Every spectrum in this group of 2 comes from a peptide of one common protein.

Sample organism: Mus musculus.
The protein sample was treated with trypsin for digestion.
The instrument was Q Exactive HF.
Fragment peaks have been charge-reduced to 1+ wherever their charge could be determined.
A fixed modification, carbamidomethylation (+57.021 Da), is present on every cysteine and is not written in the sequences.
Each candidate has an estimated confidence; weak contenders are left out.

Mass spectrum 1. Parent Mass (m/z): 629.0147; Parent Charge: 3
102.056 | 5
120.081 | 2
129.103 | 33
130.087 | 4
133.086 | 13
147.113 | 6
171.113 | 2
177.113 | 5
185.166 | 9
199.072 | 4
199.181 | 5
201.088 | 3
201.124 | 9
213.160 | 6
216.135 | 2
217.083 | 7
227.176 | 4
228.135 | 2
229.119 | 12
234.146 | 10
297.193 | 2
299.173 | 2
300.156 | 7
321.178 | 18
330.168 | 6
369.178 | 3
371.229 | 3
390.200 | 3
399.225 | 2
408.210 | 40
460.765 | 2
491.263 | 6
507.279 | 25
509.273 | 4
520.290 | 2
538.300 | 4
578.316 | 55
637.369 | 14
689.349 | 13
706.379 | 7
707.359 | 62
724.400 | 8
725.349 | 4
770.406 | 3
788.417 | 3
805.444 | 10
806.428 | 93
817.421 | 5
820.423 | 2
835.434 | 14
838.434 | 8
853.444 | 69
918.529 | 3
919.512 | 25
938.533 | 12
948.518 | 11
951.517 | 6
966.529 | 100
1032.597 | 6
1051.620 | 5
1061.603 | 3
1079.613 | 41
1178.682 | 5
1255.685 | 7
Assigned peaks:
- 102.056: imm E
- 129.103: y1-H2O
- 130.087: y1-NH3
- 147.113: y1
- 171.113: internal AV
- 185.166: internal IV-CO
- 199.072: internal SE-H2O
- 199.181: internal LI-CO
- 201.088: internal Q[+0.9840]A
- 201.124: internal VQ[+0.9840]-CO
- 213.160: internal IV
- 216.135: y2-H2O
- 217.083: internal SE
- 227.176: internal LI
- 229.119: internal VQ[+0.9840]
- 234.146: y2
- 297.193: b3
- 300.156: internal VQ[+0.9840]A
- 321.178: y3
- 330.168: internal SEL
- 390.200: y4-H2O
- 399.225: internal VQ[+0.9840]AV
- 408.210: y4
- 507.279: y5
- 509.273: internal PAGPSV
- 520.290: b6-H2O
- 538.300: b6
- 578.316: y6
- 637.369: b7
- 689.349: y7-H2O
- 707.359: y7
- 724.400: b8
- 788.417: y8-H2O
- 806.428: y8
- 835.434: b9-H2O
- 853.444: b9
- 919.512: y9
- 938.533: a10
- 948.518: b10-H2O
- 966.529: b10
- 1032.597: y10
- 1051.620: a11
- 1061.603: b11-H2O
- 1079.613: b11
- 1178.682: b12
Proposed sequence: KPAGPSVSELIVQ[+0.9840]AVSSSK, probability 99%

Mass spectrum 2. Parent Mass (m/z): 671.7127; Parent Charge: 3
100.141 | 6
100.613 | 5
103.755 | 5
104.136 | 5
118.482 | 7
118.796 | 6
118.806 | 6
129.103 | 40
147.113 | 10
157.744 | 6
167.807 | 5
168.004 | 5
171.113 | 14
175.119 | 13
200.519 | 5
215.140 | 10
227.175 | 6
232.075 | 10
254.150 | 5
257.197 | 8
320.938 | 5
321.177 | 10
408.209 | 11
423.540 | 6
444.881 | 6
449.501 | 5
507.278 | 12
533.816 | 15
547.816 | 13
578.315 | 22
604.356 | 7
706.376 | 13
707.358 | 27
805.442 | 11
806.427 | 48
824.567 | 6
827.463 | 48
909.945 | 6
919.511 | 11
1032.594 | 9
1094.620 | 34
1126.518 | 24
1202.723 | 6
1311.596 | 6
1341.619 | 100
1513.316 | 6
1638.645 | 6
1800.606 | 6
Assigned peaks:
- 129.103: b2²⁺
- 147.113: y1
- 257.197: b2
- 321.177: y3
- 408.209: y4
- 507.278: y5
- 547.816: b11²⁺
- 578.315: y6
- 604.356: b12²⁺
- 707.358: y7
- 806.427: y8
- 919.511: y9
- 1032.594: y10
- 1094.620: b11
Proposed sequence: KKPAGPSVSELIVQ[+0.9840]AVSSSK, probability 98%

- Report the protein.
  Histone H1.1 (H1-1, P43275).

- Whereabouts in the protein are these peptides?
  KKPAGPSVSELIVQAVSSSK (35-54), KPAGPSVSELIVQAVSSSK (36-54).

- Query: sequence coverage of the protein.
  20 of 213 residues, which is 9%.